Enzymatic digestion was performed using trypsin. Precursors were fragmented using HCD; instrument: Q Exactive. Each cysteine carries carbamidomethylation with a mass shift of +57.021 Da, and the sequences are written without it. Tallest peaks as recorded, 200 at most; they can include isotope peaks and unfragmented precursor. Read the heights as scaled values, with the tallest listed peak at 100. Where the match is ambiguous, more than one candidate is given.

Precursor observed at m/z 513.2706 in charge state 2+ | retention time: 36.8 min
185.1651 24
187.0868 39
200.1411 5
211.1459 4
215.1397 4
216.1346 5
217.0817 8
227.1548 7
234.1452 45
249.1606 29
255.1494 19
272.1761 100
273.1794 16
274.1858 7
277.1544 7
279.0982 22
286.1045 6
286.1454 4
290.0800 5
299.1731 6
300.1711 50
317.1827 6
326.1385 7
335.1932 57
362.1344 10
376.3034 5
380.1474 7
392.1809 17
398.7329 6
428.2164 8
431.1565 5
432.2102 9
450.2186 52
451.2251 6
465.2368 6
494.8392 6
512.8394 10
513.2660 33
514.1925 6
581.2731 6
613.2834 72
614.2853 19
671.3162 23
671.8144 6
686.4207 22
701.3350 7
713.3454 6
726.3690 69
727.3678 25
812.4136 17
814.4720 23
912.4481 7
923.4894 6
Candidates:
* IWIYDTSK | low, 50%
* LWIYDTSK | low, 50%
Measured neutral mass: 1024.527 Da
Fragment matches (best match): y2-H2O at 216.1346; int DT at 217.0817; y2 at 234.1452; int IY-CO at 249.1606; a2 at 272.1761; a2 iso1 at 273.1794; int IY at 277.1544; int YD at 279.0982; b2 at 300.1711; y3-H2O at 317.1827; y3 at 335.1932; int YDT-H2O at 362.1344; int YDT at 380.1474; int IYD at 392.1809; y4-H2O at 432.2102; y4 at 450.2186; y4 iso1 at 451.2251; prec(2+) at 513.2660; y5 at 613.2834; y5 iso1 at 614.2853; y6 at 726.3690; y6 iso1 at 727.3678; y7 at 912.4481